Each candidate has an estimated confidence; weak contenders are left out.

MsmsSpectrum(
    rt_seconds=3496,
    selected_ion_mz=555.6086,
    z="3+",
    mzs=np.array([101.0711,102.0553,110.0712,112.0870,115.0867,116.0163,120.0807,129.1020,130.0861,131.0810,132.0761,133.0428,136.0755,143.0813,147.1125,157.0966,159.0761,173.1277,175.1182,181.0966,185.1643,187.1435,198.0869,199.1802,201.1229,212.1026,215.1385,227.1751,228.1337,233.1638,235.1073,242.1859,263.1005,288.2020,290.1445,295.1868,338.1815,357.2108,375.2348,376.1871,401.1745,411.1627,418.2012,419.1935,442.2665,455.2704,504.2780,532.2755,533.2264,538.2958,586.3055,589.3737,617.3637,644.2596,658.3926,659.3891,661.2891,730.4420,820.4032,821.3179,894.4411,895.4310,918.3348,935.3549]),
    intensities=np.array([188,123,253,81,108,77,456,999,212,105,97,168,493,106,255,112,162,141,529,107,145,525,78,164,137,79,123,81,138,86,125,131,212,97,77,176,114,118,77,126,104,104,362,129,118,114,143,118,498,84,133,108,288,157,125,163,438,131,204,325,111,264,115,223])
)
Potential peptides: {"LKDFILNC(cam)QDQDR": "very high"}
Modifications: carbamidomethylation on C8
Elemental formula: C70H113N21O24S
Mass error: +3.1 ppm
Intensity explained: 39%
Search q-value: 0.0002
Measured neutral mass: 1663.804 Da
Residues whose order the peaks leave open: L1-K2
Explained peaks:
- Q immonium, 101.0711
- R-17 immonium, 112.0870
- F immonium, 120.0807
- C(cam) immonium, 133.0428
- y1, 175.1182
- b2, 242.1859
- y2, 290.1445
- b3, 357.2108
- internal-DFI, 376.1871
- y3-17, 401.1745
- y6(2+), 411.1627
- y3, 418.2012
- b4, 504.2780
- y4, 533.2264
- b5, 617.3637
- y5-17, 644.2596
- y5, 661.2891
- b6, 730.4420
- y6, 821.3179
- y7-17, 918.3348
- y7, 935.3549

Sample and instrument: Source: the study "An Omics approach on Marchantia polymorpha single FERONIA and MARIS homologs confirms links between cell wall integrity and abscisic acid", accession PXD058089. The sample was prepared from Marchantia polymorpha. Sample details: run type: fraction series; material: thallus with rhizoids; pooled conditions: Tak-1, Tak-2, Mpfer-1, Mpmri-1; extract: strong cation exchange fractionation; fraction: SCX fraction 8. The sample was digested using trypsin. Data were collected with HCD fragmentation on Q Exactive Plus.